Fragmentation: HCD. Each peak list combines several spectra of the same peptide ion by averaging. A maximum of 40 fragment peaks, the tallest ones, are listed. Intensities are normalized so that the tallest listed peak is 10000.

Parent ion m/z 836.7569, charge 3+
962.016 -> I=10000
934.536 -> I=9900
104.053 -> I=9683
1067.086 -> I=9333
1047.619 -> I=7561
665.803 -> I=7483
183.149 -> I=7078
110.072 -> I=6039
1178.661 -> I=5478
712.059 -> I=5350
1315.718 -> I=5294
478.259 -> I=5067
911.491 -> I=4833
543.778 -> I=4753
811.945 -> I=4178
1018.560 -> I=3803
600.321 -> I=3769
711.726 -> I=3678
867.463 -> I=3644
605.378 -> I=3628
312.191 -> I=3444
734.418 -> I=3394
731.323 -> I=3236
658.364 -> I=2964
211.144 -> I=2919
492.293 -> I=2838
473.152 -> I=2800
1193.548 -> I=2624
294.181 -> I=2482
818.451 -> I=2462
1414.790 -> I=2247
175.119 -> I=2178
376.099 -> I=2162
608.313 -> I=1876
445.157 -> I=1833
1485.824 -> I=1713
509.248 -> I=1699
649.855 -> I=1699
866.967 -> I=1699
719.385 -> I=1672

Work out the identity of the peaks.
175.119 y1 +R, 492.293 y4 +AVF, 605.378 y5 +L, 734.418 y6 +E, 934.536 y8 +VT, 1047.619 y9 +L, 1178.661 y10 +M, 1315.718 y11 +H, 658.364 y11^2, 1414.790 y12 +V, 1485.824 y13 +A, 811.945 y14^2 +H, 911.491 y16^2 +AQ, 962.016 y17^2 +T, 1018.560 y18^2 +L, 1067.086 y19^2 +P, 711.726 y19^3, 376.099 b3 +C(+39.99)TM, 473.152 b4 +P, 1193.548 b11, 665.803 b12^2 +H, 731.323 b13^2 +M, 649.855 y11-NH3^2, 866.967 y15-H2O^2, 867.463 y15-NH3^2, 445.157 a4, 183.149 int PL-CO, 211.144 int PL, 294.181 int PLT-H2O, 312.191 int PLT, 104.053 Imm-M, 110.072 Imm-H, 712.059 y19^3 isotope

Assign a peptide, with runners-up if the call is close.
C(+39.99)TMPLTAQHAVHMLVTELAVFR (99%)